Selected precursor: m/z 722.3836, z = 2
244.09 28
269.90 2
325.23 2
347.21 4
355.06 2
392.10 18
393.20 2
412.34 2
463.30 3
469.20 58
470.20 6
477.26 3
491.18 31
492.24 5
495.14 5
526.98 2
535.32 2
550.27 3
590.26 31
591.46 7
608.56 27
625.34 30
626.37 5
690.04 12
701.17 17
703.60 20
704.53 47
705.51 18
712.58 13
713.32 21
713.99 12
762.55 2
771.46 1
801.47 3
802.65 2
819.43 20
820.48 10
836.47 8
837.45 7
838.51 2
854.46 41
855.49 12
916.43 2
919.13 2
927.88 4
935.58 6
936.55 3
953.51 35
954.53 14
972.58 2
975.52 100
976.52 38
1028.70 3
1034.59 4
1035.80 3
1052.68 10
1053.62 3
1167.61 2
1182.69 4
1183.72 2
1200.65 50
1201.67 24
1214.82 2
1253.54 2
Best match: DIYVVQTRPQPQ, probability 99%
Modifications: none; Formula: C64H102N18O20; Share of listed intensity explained: 76%; Bond coverage: 7 of 11; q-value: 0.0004; Order not shown by the fragments: D1-I2, Q6-T7, P9-Q10, P11-Q12
Assignments:
- y2, 244.09
- y4, 469.20
- y5, 625.34
- y7, 854.46
- y8, 953.51
- y8²⁺, 477.26
- y9, 1052.68
- y9²⁺, 526.98
- y10²⁺, 608.56
- b3, 392.10
- b4, 491.18
- b5, 590.26
- b7, 819.43
- b8, 975.52
- b10, 1200.65
- y7-H2O, 836.47
- y8-H2O, 935.58
- y9-H2O, 1034.59
- b7-H2O, 801.47
- b10-H2O, 1182.69
- a4, 463.30
- parent-H2O²⁺, 713.32
- b3 13C, 393.20
- y4 13C, 470.20
- b4 13C, 492.24
- y5 13C, 626.37
- b7-H2O 13C, 802.65
- b7 13C, 820.48
- y7 13C, 855.49
- y8 13C, 954.53
- b8 13C, 976.52
- y9 13C, 1053.62
- b10 13C, 1201.67

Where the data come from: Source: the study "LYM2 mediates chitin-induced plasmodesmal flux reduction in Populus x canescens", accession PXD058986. Source organism: Populus tremula x Populus alba. Sample conditions: strain: INRA 717-1B4; material: leaf; extract: chitin bead affinity pull-down, SDS-PAGE gel slice in-gel tryptic digest. Protein cleavage by trypsin. The mass spectrometer was LTQ Orbitrap Velos. Fragment tolerance: 0.5 m/z.